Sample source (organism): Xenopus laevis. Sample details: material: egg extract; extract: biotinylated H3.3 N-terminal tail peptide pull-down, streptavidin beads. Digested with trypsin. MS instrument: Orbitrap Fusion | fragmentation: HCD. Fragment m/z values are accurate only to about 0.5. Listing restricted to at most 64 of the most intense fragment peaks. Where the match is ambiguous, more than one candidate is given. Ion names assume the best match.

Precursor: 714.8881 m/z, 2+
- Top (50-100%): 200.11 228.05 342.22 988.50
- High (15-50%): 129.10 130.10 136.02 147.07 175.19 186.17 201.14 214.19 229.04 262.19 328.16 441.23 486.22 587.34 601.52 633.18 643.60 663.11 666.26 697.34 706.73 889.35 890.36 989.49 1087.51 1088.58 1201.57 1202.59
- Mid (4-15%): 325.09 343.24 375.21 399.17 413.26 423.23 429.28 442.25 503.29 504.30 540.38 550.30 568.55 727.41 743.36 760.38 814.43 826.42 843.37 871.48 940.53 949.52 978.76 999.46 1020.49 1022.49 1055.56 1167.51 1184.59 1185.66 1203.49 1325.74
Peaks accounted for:
- 147.07: y1 +K
- 262.19: y2 +D
- 375.21: y3 +I
- 503.29: y4 +K
- 760.38: y6 +QE
- 889.35: y7 +E
- 988.50: y8 +V
- 1087.51: y9 +V
- 1201.57: y10 +N
- 601.52: y10²⁺
- 228.05: b2 +NL
- 342.22: b3 +N
- 441.23: b4 +V
- 540.38: b5 +V
- 1167.51: b10
- 129.10: y1-H2O
- 486.22: y4-NH3
- 743.36: y6-NH3
- 871.48: y7-H2O
- 1184.59: y10-NH3
- 325.09: b3-NH3
- 423.23: b4-H2O
- 200.11: a2
- 413.26: a4
- 442.25: b4 13C
- 890.36: y7 13C
- 989.49: y8 13C
- 1202.59: y10 13C
Top candidate: NLNVVEQEKIDK [very strong]
Modifications: none
Elemental formula: C61H105N17O22
Monoisotopic mass: 1427.7620 Da
Mass error: -0.3 ppm
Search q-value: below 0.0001
Neutral mass: 1427.762 Da